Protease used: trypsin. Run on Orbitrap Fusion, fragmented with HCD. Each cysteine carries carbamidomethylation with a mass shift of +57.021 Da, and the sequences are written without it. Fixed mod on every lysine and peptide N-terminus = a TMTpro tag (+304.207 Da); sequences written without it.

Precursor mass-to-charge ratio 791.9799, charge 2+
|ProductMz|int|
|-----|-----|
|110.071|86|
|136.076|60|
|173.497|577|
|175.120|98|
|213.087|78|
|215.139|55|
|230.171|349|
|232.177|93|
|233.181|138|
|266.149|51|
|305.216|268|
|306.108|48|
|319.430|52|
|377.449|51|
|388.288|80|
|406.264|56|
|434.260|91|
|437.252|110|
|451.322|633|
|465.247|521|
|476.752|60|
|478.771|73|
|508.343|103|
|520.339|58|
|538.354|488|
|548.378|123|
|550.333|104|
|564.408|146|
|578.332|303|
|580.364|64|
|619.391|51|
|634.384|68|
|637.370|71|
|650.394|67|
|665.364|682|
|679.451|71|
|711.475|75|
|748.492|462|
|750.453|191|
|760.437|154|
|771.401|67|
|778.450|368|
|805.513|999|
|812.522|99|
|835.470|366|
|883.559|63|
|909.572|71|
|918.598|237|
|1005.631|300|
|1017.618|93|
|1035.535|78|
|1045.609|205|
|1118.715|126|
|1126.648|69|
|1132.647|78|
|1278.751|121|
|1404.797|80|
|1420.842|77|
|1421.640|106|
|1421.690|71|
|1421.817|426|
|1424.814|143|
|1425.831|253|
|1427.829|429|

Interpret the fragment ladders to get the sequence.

Since the precursor at m/z 791.9799 has charge 2+, its neutral mass is 1581.945 Da.

y ladder from the C-terminus, baseline water + proton = 19.018:
y1 451.322: +432.304 = K(+304.21)
y2 538.354: +87.032 = S
y4 748.492: +210.138 = possibly L/I + P (order not shown)
y5 805.513: +57.021 = G
y6 918.598: +113.085 = L/I
y7 1005.631: +87.033 = S
y8 1118.715: +113.084 = L/I
MH+ minus the last y ion: 464.24 = C(+57.02) with the terminal +304.21

b ladder as read from the N-terminus, with a proton (1.007) as the base:
b1 465.247: +464.240 = C(+57.02) with the terminal +304.21
b2 578.332: +113.085 = L/I
b3 665.364: +87.032 = S
b4 778.450: +113.086 = L/I
b5 835.470: +57.020 = G
b7 1045.609: +210.139 = possibly L/I + P (order not shown)
b8 1132.647: +87.038 = S
MH+ - H2O - last b ion: 432.29 = K(+304.21)

What the steps support is CLSLG[gap 210.139]SK; they leave the rest open. I and L are not distinguished.

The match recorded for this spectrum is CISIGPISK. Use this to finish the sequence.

210.139 Da is PI, whose residues add up to 210.137.
The whole peptide comes to 1581.941 Da, against 1581.945 measured.

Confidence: 0.99
Fragment annotation: 451.322 -> y1; 538.354 -> y2; 748.492 -> y4; 805.513 -> y5; 918.598 -> y6; 1005.631 -> y7; 1118.715 -> y8; 465.247 -> b1; 578.332 -> b2; 665.364 -> b3; 778.450 -> b4; 835.470 -> b5; 1045.609 -> b7; 1132.647 -> b8; 520.339 -> y2-18; 760.437 -> b4-18; 437.252 -> a1; 550.333 -> a2; 637.370 -> a3; 750.453 -> a4; 1017.618 -> a7; 305.216 -> whole tag